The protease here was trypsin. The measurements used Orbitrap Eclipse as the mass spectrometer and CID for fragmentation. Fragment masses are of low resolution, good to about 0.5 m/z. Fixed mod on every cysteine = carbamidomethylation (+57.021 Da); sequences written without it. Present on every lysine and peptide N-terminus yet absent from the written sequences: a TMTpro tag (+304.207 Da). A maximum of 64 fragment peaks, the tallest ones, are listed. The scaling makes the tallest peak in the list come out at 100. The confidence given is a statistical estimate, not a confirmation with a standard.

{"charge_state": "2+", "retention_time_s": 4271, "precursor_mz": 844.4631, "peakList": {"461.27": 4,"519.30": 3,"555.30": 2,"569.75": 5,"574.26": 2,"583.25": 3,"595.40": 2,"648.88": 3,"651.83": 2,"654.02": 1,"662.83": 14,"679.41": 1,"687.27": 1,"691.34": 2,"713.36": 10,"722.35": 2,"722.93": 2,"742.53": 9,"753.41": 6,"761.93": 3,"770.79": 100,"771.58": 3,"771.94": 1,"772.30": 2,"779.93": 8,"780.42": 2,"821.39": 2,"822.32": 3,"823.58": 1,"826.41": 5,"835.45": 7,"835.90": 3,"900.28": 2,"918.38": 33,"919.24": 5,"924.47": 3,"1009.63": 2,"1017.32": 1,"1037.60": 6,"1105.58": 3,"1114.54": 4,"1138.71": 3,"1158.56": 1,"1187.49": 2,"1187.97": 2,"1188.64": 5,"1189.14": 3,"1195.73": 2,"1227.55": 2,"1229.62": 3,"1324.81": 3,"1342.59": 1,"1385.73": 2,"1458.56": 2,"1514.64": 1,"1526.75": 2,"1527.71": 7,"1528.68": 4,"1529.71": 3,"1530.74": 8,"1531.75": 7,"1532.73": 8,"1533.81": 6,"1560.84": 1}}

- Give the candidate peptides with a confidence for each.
  RIPVPGLTGETDE
Match probability: 99%
Could also be: none in contention

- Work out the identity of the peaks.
  461.27 b1, 519.30 b7^2, 662.83 b10^2, 713.36 b11^2, 742.53 a4, 753.41 b4-NH3, 770.79 b12^2, 835.45 precursor-H2O^2, 918.38 y9, 919.24 y9 M+1, 924.47 b6, 1009.63 a7, 1037.60 b7, 1114.54 y11, 1138.71 b8, 1195.73 b9, 1324.81 b10

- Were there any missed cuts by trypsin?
  The count is 1, after R1.

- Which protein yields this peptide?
  exo-alpha-sialidase (KY5_2262c, A0A291Q664), residues 351 to 363.

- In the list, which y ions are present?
  y9 and y11.